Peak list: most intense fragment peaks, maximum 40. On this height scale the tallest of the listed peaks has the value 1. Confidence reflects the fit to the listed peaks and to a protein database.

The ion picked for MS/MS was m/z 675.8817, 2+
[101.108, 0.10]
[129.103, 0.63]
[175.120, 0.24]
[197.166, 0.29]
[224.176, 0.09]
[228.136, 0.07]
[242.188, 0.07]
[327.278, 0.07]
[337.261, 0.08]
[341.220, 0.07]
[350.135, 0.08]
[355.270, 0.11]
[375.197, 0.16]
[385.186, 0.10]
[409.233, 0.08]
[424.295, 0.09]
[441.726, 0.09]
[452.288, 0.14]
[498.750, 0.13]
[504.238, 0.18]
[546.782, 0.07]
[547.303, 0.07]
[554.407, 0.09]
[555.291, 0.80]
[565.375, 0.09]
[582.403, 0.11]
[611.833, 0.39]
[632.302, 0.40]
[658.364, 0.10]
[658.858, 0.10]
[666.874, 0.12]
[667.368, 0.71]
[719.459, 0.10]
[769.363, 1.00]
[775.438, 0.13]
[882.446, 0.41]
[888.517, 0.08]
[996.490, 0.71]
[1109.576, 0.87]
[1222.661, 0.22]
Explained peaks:
101.108  a1+
175.120  y1+
224.176  b2-H2O+
228.136  LN internal
242.188  b2+
327.278  a3+
337.261  b3-H2O+
341.220  ILN internal
355.270  b3+
375.197  y3+
385.186  y6++
441.726  y7++
452.288  b4-NH3+
498.750  y8++
504.238  y4+
546.782  y9-NH3++
554.407  a5+
555.291  y9++
565.375  b5-NH3+
582.403  b5+
611.833  y10++
632.302  y5+
666.874  prec-H2O++
667.368  prec-NH3++
719.459  b6+
769.363  y6+
882.446  y7+
996.490  y8+
1109.576  y9+
1222.661  y10+
First choice: KILNLHQEAER (high, 99%)
Elemental formula: C58H99N19O18 | Explained intensity: 82% | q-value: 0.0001

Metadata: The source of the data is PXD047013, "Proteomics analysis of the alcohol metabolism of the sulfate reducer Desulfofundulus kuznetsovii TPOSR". Origin (species): Desulfofundulus sp. TPOSR. Sample details: strain: TPOSR (DSM 110707); genome: GCF_011393055.1; material: cells; treatment: lactate (20 mM) as electron donor; time: mid-exponential phase. Proteolytic enzyme: trypsin. The measurements used Orbitrap Exploris 480 as the mass spectrometer and HCD for fragmentation.